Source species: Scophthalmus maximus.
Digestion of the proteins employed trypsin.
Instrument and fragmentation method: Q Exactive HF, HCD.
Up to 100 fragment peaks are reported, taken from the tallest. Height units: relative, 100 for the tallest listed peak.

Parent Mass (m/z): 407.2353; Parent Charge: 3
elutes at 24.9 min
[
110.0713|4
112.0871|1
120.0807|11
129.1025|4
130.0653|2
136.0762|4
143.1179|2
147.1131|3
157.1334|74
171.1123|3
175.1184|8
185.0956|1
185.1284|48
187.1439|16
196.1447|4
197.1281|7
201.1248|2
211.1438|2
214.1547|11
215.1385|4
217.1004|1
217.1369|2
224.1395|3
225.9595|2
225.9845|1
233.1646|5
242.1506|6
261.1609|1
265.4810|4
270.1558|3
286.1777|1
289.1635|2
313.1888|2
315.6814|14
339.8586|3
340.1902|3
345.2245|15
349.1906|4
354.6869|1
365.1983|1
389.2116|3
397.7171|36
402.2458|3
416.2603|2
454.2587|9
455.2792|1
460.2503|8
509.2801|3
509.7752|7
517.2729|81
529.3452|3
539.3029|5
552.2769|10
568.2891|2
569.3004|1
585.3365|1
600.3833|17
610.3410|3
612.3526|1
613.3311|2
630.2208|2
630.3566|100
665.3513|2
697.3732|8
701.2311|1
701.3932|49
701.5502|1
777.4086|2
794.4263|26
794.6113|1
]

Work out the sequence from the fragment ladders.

The 3+ precursor at m/z 407.2353 corresponds to a neutral mass of 1218.684 Da.

y ions in order from the C-terminus, measured from water plus a proton (19.018):
y1 175.1184: +156.1006 = R
y2 289.1635: +114.0451 = N
y3 402.2458: +113.0823 = L/I
y4 539.3029: +137.0571 = H
y5 610.3410: +71.0381 = A
y6 697.3732: +87.0322 = S
y7 794.4263: +97.0531 = P
From the last y ion to the whole peptide (MH+): 425.27 = a gap, not read here

b-ion ladder, read starting at the N-terminus, from a single proton (1.007):
b2 185.1284: +184.1211 = perhaps A + L/I (order unknown)
b3 313.1888: +128.0604 = Q

From b 313.1888, y 794.4263 and the neutral mass: 113.08 = L/I

Result: [gap 184.1211]QLPSAHLNR, incomplete where a mass is shown. Each L may be isoleucine.

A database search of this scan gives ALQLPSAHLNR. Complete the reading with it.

184.1211 Da is AL, whose residues add up to 184.121.
Total: 1218.683 Da calculated, 1218.684 Da from the precursor.

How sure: 99%
Fragment annotation: y1 at 175.1184, y2 at 289.1635, y3 at 402.2458, y4 at 539.3029, y4^2+ at 270.1558, y5 at 610.3410, y6 at 697.3732, y6^2+ at 349.1906, y7 at 794.4263, y7^2+ at 397.7171, y8^2+ at 454.2587, b2 at 185.1284, b3 at 313.1888, y9-18^2+ at 509.2801, y9-17^2+ at 509.7752, a2 at 157.1334, imm. H at 110.0713, imm. R-17 at 112.0871